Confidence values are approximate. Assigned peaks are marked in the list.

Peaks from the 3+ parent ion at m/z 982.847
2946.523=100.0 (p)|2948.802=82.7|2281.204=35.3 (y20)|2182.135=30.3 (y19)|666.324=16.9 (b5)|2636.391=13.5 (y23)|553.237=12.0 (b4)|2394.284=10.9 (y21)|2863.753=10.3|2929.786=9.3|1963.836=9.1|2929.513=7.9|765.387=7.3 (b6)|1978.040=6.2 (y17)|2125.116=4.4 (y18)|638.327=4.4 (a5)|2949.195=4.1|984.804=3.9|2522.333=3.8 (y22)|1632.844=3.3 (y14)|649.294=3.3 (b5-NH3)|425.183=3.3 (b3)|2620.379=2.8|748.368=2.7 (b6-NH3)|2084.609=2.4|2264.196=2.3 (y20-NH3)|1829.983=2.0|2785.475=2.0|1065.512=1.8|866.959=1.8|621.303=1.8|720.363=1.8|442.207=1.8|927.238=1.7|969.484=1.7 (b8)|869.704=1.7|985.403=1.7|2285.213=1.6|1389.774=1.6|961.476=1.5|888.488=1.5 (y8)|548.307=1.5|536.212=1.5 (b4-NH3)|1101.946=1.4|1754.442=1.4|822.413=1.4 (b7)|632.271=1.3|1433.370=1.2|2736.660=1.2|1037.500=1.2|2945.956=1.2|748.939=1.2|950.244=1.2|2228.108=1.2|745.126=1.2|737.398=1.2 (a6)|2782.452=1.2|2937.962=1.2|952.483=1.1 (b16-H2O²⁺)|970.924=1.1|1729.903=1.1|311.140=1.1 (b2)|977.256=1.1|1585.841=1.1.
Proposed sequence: YFNQIVGFFVVEDHILHTTQGLVNR
Est. probability: 0.90
Mods: none
Chemical formula: C137H204N36O37
Bonds covered: 9 of 24
Organism: Mus musculus
Measured neutral mass: 2945.519 Da
Residues the ladder does not order: Y1-F2, F9-V11, E12-H17, T18-R25

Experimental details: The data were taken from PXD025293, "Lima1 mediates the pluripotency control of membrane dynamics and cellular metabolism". Sample origin: Mus musculus. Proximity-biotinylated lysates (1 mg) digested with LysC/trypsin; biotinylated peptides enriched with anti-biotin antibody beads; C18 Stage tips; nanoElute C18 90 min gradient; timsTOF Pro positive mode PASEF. Sample conditions: treatment: proximity-dependent biotinylation of Lima1 interactors; extract: anti-biotin antibody enrichment of biotinylated peptides. Digestion: trypsin. Instrument used: timsTOF Pro. These are deconvoluted peaks, so an ion of higher charge, the precursor included, can appear at its 1+ m/z.